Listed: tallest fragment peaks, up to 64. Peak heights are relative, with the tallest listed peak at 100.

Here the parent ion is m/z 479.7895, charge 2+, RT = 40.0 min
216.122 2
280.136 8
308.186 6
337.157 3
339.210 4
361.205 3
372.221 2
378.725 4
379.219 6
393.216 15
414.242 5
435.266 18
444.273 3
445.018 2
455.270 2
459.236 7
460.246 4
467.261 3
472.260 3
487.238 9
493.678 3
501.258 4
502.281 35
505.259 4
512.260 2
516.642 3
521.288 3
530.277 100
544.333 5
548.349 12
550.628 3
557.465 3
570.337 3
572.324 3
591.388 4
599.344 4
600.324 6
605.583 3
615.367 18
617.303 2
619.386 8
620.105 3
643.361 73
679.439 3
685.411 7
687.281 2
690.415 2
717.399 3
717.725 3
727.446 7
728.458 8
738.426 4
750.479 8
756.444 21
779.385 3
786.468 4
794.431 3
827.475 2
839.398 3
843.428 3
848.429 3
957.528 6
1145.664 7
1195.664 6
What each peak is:
y6 679.439
y7 750.479
y8²⁺ 444.273
b3 280.136
b4 393.216
b5 530.277
b6 643.361
b7 756.444
b7²⁺ 378.725
b8 827.475
b8²⁺ 414.242
b5-H2O 512.260
b7-H2O 738.426
a5 502.281
a6 615.367
a7 728.458
internal ALHL 435.266
internal HALH 459.236
internal HALH iso1 460.246
Proposed peptide: AHALHLLAL
Conf.: 0.99
Other candidates: none found
Mods: none; Intensity explained: 65%; Source protein: Tetratricopeptide repeat protein 7A (TTC7A, Q9ULT0); Location: 566-574; Species: Homo sapiens; Precursor neutral mass: 957.564 Da; Order not shown by the fragments: none

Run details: The sample is from Homo sapiens. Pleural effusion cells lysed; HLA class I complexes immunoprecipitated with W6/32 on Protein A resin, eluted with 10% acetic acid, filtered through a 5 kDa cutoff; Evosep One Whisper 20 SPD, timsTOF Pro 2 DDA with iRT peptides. Sample conditions: material: pleural effusion cells; clinical group: epithelioid malignant pleural mesothelioma; extract: HLA class I peptides (W6/32 immunoprecipitation). Protease digestion: not performed. Instrument of acquisition: Bruker Daltonics timsTOF series.